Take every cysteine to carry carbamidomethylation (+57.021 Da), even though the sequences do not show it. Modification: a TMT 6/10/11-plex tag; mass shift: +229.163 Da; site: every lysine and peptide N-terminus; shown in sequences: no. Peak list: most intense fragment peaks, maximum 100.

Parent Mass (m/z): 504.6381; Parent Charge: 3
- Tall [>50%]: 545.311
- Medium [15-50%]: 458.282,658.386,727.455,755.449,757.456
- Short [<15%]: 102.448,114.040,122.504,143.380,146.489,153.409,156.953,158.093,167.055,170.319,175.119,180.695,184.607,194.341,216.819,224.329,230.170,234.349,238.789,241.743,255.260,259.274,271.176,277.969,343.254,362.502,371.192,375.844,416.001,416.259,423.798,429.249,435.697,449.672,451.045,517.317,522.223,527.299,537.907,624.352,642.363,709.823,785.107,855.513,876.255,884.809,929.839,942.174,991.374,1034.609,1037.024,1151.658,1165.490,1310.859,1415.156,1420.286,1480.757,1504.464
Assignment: IDSPLVLEQLR
Reliability: 99%
Not ruled out: nothing close
Modifications: only the fixed ones
Error: +0.2 ppm
Share of listed intensity explained: 64%
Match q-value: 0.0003
Protein match: Myosin heavy chain (MGAL_10B062845, A0A8B6EPW8)
Position in protein: 215-225
Precursor neutral mass: 1510.892 Da
Stretches of unproven order: L7-E8, Q9-L10
Fragment assignments: [(158.093, "y1-NH3"), (175.119, "y1"), (230.170, "tag ion"), (271.176, "y2-NH3"), (343.254, "b1"), (371.192, "internal-LEQ"), (416.259, "y3"), (458.282, "b2"), (517.317, "a3"), (527.299, "b3-H2O"), (545.311, "b3"), (624.352, "b4-H2O"), (642.363, "b4"), (658.386, "y5"), (727.455, "a5"), (755.449, "b5"), (757.456, "y6")]

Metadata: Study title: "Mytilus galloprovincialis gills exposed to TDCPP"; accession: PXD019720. Taxonomy: Mytilus galloprovincialis. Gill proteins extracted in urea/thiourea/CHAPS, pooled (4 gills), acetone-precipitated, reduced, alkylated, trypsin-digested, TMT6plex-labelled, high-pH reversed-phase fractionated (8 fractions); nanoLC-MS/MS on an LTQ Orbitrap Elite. Protease: trypsin. Mass spectrometer used: LTQ Orbitrap Elite.